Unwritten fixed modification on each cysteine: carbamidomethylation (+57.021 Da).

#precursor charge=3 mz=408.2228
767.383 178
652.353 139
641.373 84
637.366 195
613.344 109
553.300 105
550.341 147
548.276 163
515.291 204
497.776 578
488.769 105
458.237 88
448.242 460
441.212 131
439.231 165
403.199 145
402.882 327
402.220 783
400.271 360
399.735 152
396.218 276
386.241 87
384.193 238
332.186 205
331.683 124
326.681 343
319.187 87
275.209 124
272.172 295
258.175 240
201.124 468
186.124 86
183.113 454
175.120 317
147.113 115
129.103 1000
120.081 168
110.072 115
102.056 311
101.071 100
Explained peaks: 175.120 = y1+ +R, 272.172 = y2+ +P, 400.271 = y3+ +K, 515.291 = y4+ +D, 652.353 = y5+ +H, 326.681 = y5++, 767.383 = y6+ +D, 384.193 = y6++, 448.242 = y7++ +K, 497.776 = y8++ +V, 332.186 = y8+++, 488.769 = y8-H2O++, 553.300 = b5-H2O+, 403.199 = b7-H2O++, 102.056 = a1+, 201.124 = a2+, 402.220 = p-H2O+++, 110.072 = imm(H)
ID: EVVKDHDKPR
Est. probability: 0.99
Formula: C52H87N17O17
Calculated mass: 1221.6466 Da
Precursor error: -0.0 ppm
Order not shown by the fragments: E1-V2

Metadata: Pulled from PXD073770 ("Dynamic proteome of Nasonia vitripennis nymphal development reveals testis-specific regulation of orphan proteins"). Species of origin: Nasonia vitripennis. The protease used was trypsin. Acquisition was done on Q Exactive HF.